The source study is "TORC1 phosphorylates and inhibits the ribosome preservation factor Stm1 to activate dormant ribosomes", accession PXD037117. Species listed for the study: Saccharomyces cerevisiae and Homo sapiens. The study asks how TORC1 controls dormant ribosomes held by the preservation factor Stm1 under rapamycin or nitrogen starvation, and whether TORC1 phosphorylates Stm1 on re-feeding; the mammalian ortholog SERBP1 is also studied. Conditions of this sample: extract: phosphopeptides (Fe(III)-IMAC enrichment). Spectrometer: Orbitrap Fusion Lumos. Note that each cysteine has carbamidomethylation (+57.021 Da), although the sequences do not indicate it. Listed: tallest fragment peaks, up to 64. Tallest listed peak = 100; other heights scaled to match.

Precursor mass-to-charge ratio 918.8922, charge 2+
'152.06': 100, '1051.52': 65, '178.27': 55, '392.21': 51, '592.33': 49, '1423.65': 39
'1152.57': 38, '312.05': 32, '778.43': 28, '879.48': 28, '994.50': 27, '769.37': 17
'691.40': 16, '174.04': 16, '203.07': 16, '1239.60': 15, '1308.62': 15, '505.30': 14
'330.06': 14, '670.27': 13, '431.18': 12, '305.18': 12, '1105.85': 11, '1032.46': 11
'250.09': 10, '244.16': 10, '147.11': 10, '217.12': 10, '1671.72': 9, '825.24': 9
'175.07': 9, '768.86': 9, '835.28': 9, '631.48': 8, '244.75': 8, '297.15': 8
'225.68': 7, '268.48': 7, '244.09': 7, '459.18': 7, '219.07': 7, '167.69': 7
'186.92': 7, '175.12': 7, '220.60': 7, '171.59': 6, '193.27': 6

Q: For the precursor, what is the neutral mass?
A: 1835.770 Da; that is (m/z − 1.00728) times 2.

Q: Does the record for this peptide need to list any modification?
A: Yes, this peptide carries phosphorylation on S5.

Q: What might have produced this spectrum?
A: SDIDS(ph)STGDTSVSISGTK
Match probability: 95%
Other candidates: none in contention

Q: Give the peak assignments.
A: 147.11 y1; 305.18 y3; 392.21 y4; 505.30 y5; 592.33 y6; 691.40 y7; 778.43 y8; 879.48 y9; 994.50 y10; 1051.52 y11; 1152.57 y12; 1239.60 y13; 203.07 b2; 431.18 b4; 1308.62 y14-H3PO4; 1423.65 y15-H3PO4; 175.07 a2

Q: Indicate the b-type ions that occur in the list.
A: b2 and b4.

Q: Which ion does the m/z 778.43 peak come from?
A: Ion y8 is the peak at m/z 778.43: the last 8 residues (SVSISGTK), charge 1+.

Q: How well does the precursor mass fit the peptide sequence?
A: Calculated m/z 918.8910 implies an error of +1.4 ppm.

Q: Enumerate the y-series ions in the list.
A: y1, y3, y4, y5, y6, y7, y8, y9, y10, y11, y12 and y13.